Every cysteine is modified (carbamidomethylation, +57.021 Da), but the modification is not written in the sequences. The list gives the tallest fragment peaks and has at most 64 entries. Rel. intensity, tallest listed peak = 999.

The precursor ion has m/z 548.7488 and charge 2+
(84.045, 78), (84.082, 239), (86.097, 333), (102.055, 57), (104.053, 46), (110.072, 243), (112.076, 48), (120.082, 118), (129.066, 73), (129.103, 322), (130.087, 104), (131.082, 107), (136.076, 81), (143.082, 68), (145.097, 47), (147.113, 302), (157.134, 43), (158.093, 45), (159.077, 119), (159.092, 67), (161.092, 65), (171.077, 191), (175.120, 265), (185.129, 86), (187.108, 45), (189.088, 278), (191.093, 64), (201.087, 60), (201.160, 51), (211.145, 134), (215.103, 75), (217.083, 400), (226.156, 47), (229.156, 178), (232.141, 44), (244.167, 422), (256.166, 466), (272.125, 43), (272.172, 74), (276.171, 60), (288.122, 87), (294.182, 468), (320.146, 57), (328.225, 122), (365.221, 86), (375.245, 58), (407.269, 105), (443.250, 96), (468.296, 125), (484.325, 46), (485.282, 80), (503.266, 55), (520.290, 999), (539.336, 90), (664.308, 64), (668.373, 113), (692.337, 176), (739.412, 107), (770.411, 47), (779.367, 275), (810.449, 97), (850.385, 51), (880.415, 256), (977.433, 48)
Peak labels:
175.120  y1 +R
520.290  y4 +PTF
692.337  y6 +GD
779.367  y7 +S
880.415  y8 +T
217.083  b2 +TD
158.093  y1-NH3
503.266  y4-NH3
977.433  y9-H2O
189.088  a2
120.082  imm(F)
Interpretation: TDTSGDPTFR
Posterior probability: 99%
Not ruled out: n/a
Modifications: none | Error: -0.2 ppm | Share of listed intensity explained: 31% | Bonds covered: 5 of 9 | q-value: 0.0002 | Protein's organism: Streptomyces rimosus | Observed mass: 1095.483 Da

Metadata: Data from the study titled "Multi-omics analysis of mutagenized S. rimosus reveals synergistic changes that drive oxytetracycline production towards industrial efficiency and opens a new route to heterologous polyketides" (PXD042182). Origin (species): Streptomyces rimosus subsp. rimosus. Experimental condition: material: cells. Proteins were digested with trypsin. Mass spectrometer used: Q Exactive HF. Processing: isotope clusters collapsed and converted to charge 1; other peaks left as measured.